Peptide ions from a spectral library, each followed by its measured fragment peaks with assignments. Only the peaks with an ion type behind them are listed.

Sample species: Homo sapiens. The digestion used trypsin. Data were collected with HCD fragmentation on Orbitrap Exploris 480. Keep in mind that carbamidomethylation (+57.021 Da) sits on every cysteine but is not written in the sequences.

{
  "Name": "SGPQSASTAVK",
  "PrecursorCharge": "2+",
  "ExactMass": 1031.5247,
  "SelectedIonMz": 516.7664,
  "data": [[117.0650,106,"a2"],[127.0858,153,"internal GP-28"],[129.1014,265,"y1-18"],[130.0855,200,"y1-17"],[145.0597,126,"b2"],[147.1119,419,"y1"],[155.0807,151,"internal GP"],[171.1115,47,"internal AV"],[198.1223,113,"internal PQ-28"],[224.1011,60,"b3-18"],[226.1172,439,"internal PQ"],[242.1128,107,"b3"],[246.1799,151,"y2"],[283.1391,59,"internal GPQ"],[313.1477,109,"internal PQS"],[317.2163,100,"y3"],[370.1734,41,"b4"],[418.2669,74,"y4"],[435.7361,113,"y9-18^2+"],[436.2285,387,"y9-17^2+"],[444.7399,682,"y9^2+"],[473.2528,46,"y10^2+"],[505.2957,149,"y5"],[507.7602,38,"prec-18^2+"],[511.2113,60,"b6-17"],[576.3315,247,"y6"],[645.3581,52,"y7-18"],[663.3627,999,"y7"],[773.4134,88,"y8-18"],[774.3960,301,"y8-17"],[791.4213,377,"y8"],[888.4739,86,"y9"]]
}
Confidence in the match: very high

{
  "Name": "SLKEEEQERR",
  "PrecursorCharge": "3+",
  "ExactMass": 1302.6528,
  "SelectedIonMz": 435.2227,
  "data": [[112.0864,79,"Imm-R-17"],[158.0921,85,"y1-17"],[173.1274,915,"a2"],[175.1179,383,"y1"],[201.1217,99,"b2"],[331.2183,90,"y2"],[359.1850,80,"y5^2+"],[368.5171,96,"y8^3+"],[423.7043,176,"y6^2+"],[479.2186,147,"y7-18^2+"],[488.2252,553,"y7^2+"],[543.7582,181,"y8-17^2+"],[552.2726,999,"y8^2+"]]
}
Confidence in the match: very high